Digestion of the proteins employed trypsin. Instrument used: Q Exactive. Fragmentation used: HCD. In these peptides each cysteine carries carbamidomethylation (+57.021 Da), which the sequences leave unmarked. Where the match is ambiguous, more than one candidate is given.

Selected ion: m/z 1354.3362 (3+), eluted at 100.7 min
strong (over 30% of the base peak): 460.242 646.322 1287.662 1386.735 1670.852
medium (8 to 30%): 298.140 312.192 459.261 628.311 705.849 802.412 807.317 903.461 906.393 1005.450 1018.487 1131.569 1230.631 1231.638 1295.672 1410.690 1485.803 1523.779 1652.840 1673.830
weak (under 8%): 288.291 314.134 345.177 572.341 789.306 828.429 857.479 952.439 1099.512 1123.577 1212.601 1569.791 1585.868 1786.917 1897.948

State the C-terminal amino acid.
Lysine, written K.

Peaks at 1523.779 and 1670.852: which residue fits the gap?
The gap is 147.073, which matches phenylalanine (F), residue mass 147.068.

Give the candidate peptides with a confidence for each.
TPLFLGLDEHTADLFPEAGSYSDVVVGVLDTGVWPESK (99%)

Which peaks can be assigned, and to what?
internal PEA 298.140 | b(3)+ 312.192 | internal PES 314.134 | y(3)-H2O+ 345.177 | b(4)+ 459.261 | y(4)+ 460.242 | b(5)+ 572.341 | y(5)-H2O+ 628.311 | y(5)+ 646.322 | b(13)++ 705.849 | y(7)+ 802.412 | b(8)+ 857.479 | y(8)+ 903.461 | y(9)+ 1018.487 | b(10)+ 1123.577 | y(10)+ 1131.569 | y(11)+ 1230.631 | y(11)+ iso1 1231.638 | y(12)+ 1287.662 | b(12)+ 1295.672 | y(13)+ 1386.735 | b(13)+ 1410.690 | y(14)+ 1485.803 | b(14)+ 1523.779 | b(15)-H2O+ 1652.840 | b(15)+ 1670.852 | y(17)+ 1786.917